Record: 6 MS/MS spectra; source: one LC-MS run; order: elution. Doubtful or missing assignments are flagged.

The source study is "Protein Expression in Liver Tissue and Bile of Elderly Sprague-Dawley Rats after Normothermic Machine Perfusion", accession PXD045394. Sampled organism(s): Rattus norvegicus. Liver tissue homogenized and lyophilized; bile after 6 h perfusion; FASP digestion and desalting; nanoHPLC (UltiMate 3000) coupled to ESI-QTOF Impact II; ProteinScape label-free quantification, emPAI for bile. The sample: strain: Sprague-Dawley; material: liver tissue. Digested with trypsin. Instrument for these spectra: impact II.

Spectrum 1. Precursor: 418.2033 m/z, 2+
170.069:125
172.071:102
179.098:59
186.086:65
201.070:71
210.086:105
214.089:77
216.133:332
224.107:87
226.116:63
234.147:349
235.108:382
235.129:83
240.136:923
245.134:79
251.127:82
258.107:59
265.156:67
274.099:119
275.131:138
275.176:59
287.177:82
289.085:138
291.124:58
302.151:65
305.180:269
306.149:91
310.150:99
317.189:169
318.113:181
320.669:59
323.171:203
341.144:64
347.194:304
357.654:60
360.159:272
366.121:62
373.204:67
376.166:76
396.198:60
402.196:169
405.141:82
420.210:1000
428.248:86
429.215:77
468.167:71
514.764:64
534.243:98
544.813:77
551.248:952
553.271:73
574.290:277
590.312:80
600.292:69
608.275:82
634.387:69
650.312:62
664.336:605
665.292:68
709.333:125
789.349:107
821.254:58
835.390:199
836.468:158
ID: GNLMDASK
Certainty: high, 99%
Other contenders: nothing close
Mods: none
Species: Rattus norvegicus
Peak assignments:
420.210,y4
551.248,y5
664.336,y6
234.147,y2
216.133,y2-18
360.159,LMD internal
305.180,y3
318.113,MDA internal
402.196,y4-18
172.071,b2
405.141,MDAS internal

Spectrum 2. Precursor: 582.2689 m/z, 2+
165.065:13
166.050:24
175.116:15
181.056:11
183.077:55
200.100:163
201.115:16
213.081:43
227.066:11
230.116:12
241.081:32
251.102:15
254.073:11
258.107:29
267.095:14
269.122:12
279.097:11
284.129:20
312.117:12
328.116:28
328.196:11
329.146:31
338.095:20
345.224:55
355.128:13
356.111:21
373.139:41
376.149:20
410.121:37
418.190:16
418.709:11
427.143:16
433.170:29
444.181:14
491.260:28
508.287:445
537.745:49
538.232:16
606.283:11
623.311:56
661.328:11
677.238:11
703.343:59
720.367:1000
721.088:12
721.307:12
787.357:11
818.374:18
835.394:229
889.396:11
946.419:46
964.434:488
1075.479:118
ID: AQEDPDYGLR
Certainty: high, 99%
Other contenders: nothing close
Mods: none
Species: Rattus norvegicus
Peak assignments:
720.367,y6
964.434,y8
508.287,y4
835.394,y7
200.100,b2
1075.479,y9-17
703.343,y6-17
623.311,y5
183.077,b2-17
345.224,y3
537.745,y9-18(2+)
946.419,y8-18
329.146,b3
258.107,QE internal
433.170,PDYG internal
491.260,y4-17
328.116,DPD internal
376.149,PDY internal
818.374,y7-17
538.232,y9-17(2+)
427.143,b4-17
251.102,DY-28 internal
175.116,y1
312.117,b3-17
279.097,DY internal
328.196,y3-17
606.283,y5-17

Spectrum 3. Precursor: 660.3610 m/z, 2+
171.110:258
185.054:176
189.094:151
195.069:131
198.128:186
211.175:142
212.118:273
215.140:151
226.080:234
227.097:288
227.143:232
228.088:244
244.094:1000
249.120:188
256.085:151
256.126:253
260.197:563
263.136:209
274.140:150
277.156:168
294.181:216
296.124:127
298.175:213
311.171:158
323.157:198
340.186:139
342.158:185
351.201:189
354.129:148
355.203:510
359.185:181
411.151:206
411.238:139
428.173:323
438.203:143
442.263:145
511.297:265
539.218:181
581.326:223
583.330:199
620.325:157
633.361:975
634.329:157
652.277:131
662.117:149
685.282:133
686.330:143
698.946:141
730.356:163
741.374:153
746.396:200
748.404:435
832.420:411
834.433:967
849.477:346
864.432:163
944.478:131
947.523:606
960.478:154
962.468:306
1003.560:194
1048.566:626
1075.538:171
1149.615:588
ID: VATTLSNPELFK
Certainty: high, 99%
Other contenders: nothing close
Mods: none
Species: Rattus norvegicus
Peak assignments:
633.361,y5
834.433,y7
1048.566,y9
947.523,y8
1149.615,y10
171.110,b2
294.181,y2
277.156,y2-17
274.140,ATT internal
340.186,PEL internal

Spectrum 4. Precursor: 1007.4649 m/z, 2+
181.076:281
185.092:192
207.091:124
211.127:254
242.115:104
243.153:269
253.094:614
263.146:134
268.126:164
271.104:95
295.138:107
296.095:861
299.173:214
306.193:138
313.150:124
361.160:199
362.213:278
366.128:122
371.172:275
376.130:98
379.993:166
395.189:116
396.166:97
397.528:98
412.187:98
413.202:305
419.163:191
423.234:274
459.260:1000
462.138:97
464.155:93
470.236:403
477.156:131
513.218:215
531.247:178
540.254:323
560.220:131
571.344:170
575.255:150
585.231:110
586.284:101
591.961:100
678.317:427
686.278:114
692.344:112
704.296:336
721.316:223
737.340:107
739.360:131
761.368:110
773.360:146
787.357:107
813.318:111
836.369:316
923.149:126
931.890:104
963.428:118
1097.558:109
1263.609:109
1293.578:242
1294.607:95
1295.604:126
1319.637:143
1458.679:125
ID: [+43.0058]-HDPSLQPWSVSYDPGSAK
Certainty: very low, 25%
Other contenders: anything else, medium, 75%
Peak assignments:
459.260,y5
296.095,b2
704.296,b6-17
413.202,DPSL internal
371.172,PWS internal
721.316,b6
575.255,b5-18
313.150,PGSA internal
366.128,SYD internal
737.340,y7
242.115,PGS internal

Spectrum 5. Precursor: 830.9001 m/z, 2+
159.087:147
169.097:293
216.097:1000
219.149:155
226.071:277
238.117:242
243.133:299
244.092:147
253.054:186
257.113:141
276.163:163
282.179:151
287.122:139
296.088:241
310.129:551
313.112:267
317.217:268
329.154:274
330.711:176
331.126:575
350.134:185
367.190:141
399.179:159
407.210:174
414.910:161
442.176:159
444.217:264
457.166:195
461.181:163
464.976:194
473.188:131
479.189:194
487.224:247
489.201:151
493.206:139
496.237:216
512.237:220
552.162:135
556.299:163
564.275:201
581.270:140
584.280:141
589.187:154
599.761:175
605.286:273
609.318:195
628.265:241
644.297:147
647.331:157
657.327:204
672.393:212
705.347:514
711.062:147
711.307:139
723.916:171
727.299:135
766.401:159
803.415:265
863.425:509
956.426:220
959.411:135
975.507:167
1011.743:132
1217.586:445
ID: NTDLPAWSAAMDAGLK
Certainty: low, 60%
Other contenders: anything else, low, 40%
Peak assignments:
216.097,b2
331.126,b3
705.347,y7
863.425,y9
1217.586,y12
317.217,y3
313.112,b3-18
444.217,b4
657.327,y13-17(2+)
282.179,LPA internal
244.092,DAG internal
584.280,PAWSAA internal

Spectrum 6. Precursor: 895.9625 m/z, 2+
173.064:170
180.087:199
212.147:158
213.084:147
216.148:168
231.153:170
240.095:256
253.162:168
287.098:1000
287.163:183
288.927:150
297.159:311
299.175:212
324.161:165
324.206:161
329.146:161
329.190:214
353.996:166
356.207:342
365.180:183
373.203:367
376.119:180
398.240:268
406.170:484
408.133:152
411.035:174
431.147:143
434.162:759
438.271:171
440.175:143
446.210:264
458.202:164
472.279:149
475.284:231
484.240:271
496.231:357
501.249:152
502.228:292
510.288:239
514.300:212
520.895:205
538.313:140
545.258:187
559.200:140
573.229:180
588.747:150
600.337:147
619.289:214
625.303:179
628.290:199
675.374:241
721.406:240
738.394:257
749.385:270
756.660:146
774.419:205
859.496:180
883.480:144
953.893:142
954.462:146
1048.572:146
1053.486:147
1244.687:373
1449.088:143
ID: DGNFIPVLGFGTTVPEK
Certainty: medium, 75%
Other contenders: anything else, very low, 25%
Peak assignments:
287.098,b3
434.162,b4
406.170,a4
1244.687,y12
373.203,y3
472.279,y4
1048.572,y10